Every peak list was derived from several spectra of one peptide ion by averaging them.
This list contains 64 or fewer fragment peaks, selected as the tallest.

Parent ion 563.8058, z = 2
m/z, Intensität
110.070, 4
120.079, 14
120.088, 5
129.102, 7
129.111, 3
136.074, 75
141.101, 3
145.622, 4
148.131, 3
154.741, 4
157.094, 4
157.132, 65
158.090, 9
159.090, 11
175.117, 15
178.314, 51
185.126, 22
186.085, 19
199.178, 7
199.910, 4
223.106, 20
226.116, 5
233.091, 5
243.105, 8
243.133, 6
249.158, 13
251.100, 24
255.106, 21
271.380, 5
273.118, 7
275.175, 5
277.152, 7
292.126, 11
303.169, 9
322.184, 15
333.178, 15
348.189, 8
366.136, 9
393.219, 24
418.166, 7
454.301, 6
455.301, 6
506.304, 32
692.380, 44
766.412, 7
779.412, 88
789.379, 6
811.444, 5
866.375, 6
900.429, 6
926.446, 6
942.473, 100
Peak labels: 175.117 [y1], 393.219 [y3], 506.304 [y4], 692.380 [y5], 779.412 [y6], 942.473 [y7], 185.126 [b2], 348.189 [b3], 158.090 [y1-NH3], 157.132 [a2], 223.106 [internal-YS-CO], 233.091 [internal-YS-H2O], 249.158 [internal-LY-CO], 251.100 [internal-YS], 277.152 [internal-LY], 120.079 [imm(F)], 129.111 [imm(R)], 136.074 [imm(Y)], 159.090 [imm(W)]
Proposed sequence: ALYSWLFAR (prob. 99%)
Mods: none; Theoretical neutral mass: 1125.5971 Da; Matched intensity: 67%; Cleavages seen: 6 of 8; Protein match: Glutamate--tRNA ligase (gltX, P04805); Residues: 23-31; Order not shown by the fragments: A1-L2, F7-A8

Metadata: The sample derives from Escherichia coli. Fragmentation: HCD.